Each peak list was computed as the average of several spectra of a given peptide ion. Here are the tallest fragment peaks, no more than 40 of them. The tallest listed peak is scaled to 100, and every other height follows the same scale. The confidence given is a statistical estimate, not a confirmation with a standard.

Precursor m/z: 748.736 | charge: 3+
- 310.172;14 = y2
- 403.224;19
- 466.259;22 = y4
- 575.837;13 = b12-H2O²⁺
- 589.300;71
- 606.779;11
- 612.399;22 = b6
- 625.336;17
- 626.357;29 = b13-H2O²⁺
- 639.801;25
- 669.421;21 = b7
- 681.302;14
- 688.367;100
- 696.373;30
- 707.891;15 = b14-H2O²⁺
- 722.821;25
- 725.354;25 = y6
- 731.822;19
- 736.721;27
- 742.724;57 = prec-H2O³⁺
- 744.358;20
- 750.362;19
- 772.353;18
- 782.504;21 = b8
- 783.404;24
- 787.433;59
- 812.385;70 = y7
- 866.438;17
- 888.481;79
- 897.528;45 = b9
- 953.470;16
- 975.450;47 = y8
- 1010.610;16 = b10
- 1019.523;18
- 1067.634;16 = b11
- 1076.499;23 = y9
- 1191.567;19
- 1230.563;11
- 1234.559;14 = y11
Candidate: KLGTVIGIDLGTTYSC[+57.0215]VGVYK
Probability: 99%
Calculated monoisotopic mass: 2243.1872 Da

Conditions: The sample originates from Zea mays. Ions fragmented via CID.